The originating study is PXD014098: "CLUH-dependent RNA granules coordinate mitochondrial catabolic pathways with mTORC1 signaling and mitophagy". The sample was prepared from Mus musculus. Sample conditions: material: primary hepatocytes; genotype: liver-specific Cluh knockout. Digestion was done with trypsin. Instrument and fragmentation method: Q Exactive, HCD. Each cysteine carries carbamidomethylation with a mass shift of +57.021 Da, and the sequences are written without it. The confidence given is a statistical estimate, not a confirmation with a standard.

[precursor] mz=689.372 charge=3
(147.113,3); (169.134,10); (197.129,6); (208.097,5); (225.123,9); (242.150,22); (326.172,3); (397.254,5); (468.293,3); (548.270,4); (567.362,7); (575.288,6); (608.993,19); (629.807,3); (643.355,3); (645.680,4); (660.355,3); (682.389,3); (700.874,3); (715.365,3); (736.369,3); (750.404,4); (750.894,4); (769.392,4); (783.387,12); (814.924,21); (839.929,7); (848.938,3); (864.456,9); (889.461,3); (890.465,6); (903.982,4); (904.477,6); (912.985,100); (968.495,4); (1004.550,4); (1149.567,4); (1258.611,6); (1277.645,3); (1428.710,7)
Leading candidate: IQPVEVDRYGNIDVAHLK (high, 99%)
Calculated monoisotopic mass: 2065.0956 Da
Share of listed intensity explained: 72%
Bonds covered: 11 of 17
Source protein: Glycine dehydrogenase (decarboxylating), mitochondrial (Gldc, Q91W43)
Stretches of unproven order: I1-Q2, R8-I12, H16-L17
What each peak is:
147.113 → y1
169.134 → internal PV-CO
197.129 → internal PV
225.123 → b2-NH3
242.150 → b2
326.172 → internal PVE
397.254 → y3
468.293 → y4
567.362 → y5
608.993 → y16 3+
643.355 → y11 2+
682.389 → y6
700.874 → y12 2+
750.404 → y13 2+
814.924 → y14 2+
864.456 → y15 2+
903.982 → y16-H2O 2+
904.477 → y16-NH3 2+
912.985 → y16 2+
968.495 → y17-NH3 2+